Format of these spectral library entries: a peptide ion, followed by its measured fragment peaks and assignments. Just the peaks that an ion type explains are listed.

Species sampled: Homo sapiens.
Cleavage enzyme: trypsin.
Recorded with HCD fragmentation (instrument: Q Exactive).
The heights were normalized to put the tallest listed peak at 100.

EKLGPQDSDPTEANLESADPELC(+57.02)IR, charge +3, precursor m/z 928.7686
102.055|2 <a1>
175.119|4 <y1>
186.087|2 <int(AN)>
199.107|3 <int(PT)>
200.139|3 <int(NL-CO)>
228.134|4 <int(NL)>
240.134|7 <b2-H2O>
243.134|3 <int(LE)>
310.139|2 <int(PTE-H2O)>
328.148|2 <int(PTE)>
371.228|3 <b3>
394.209|10 <y6^2>
399.187|3 <int(PTEA)>
428.250|2 <b4>
448.233|6 <y3>
513.229|4 <int(PTEAN)>
543.203|3 <int(PQDSD)>
561.316|8 <y4>
626.313|3 <int(PTEANL)>
635.349|2 <b6-H2O>
640.291|3 <b12-H2O^2>
649.298|4 <b12^2>
675.809|3 <b13-H2O^2>
684.816|5 <b13^2>
690.358|3 <y5>
732.833|2 <b14-H2O^2>
733.323|4 <b14-NH3^2>
741.836|8 <b14^2>
768.387|3 <b7>
787.410|100 <y6>
798.380|7 <b15^2>
902.438|23 <y7>
952.434|7 <b9-H2O>
970.445|16 <b9>
973.475|17 <y8>
1060.506|43 <y9>
1150.536|4 <b11-H2O>
1168.545|5 <b11>
1171.539|5 <y10-H2O>
1189.549|34 <y10>
1279.581|3 <b12-H2O>
1297.585|6 <b12>
1302.632|8 <y11>
1350.609|3 <b13-H2O>
1368.624|5 <b13>
1416.671|4 <y12>
1482.670|6 <b14>
Match probability: 99%

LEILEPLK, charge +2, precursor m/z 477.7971
102.055|9 <imm E>
129.102|10 <y1-H2O>
130.086|5 <y1-NH3>
147.113|18 <y1>
183.149|10 <int(PL-CO)>
199.180|6 <int(IL-CO)>
211.144|10 <int(PL)>
215.139|77 <a2>
227.103|2 <int(EP)>
227.175|7 <int(IL)>
242.186|1 <y2-H2O>
243.134|63 <b2>
260.197|7 <y2>
338.207|3 <b3-H2O>
339.238|5 <y3-H2O>
340.186|4 <int(LEP)>
356.217|10 <b3>
357.249|100 <y3>
453.270|4 <int(ILEP)>
468.281|21 <y4-H2O>
485.261|2 <int(EILE)>
486.292|14 <y4>
599.375|29 <y5>
694.446|1 <y6-H2O>
712.458|69 <y6>
823.490|9 <y7-H2O>
841.501|31 <y7>
Match probability: 99%

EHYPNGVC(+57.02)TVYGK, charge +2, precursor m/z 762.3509
110.071|6 <imm H>
129.102|6 <y1-H2O>
130.086|3 <y1-NH3>
136.076|8 <imm Y>
147.112|5 <y1>
186.124|3 <y2-H2O>
204.134|13 <y2>
239.114|5 <a2>
249.098|58 <b2-H2O>
267.108|92 <b2>
269.124|2 <int(PNG)>
273.134|3 <int(HY-CO)>
301.129|5 <int(HY)>
343.143|2 <int(VC(+57.02)T-H2O)>
361.154|2 <int(VC(+57.02)T)>
367.197|20 <y3>
368.192|8 <int(PNGV)>
412.161|18 <b3-H2O>
430.171|73 <b3>
466.265|3 <y4>
528.223|4 <int(PNGVC(+57.02))>
547.767|6 <y10^2>
567.312|6 <y5>
629.297|4 <y11^2>
697.827|2 <y12^2>
727.342|14 <y6>
753.343|3 <precursor-H2O^2>
779.344|2 <b7-H2O>
797.355|4 <b7>
826.410|2 <y7>
883.433|9 <y8>
997.474|8 <y9>
1040.422|3 <b9-H2O>
1058.424|2 <b9>
1076.518|4 <y10-H2O>
1077.504|6 <y10-NH3>
1094.527|100 <y10>
1139.489|4 <b10-H2O>
1157.500|4 <b10>
1239.578|2 <y11-H2O>
1240.569|2 <y11-NH3>
1257.590|29 <y11>
Match probability: 99%

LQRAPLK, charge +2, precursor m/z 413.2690
112.087|3 <imm R-NH3>
129.102|91 <y1-H2O>
130.086|77 <y1-NH3>
147.113|76 <y1>
183.149|9 <int(PL-CO)>
211.144|3 <int(PL)>
235.147|30 <b4^2>
242.150|7 <b2>
260.196|7 <y2>
283.673|38 <b5^2>
340.215|2 <b6^2>
356.206|3 <int(QRA)>
356.726|9 <y6^2>
357.250|8 <y3>
398.251|16 <b3>
404.758|3 <precursor-NH3^2>
428.286|2 <y4>
438.283|2 <int(RAPL)>
441.293|11 <a4>
452.262|6 <b4-NH3>
469.287|50 <b4>
538.347|6 <a5>
566.338|14 <b5>
567.361|3 <y5-NH3>
584.388|21 <y5>
651.428|100 <a6>
679.423|72 <b6>
695.420|11 <y6-NH3>
712.444|32 <y6>
Match probability: 99%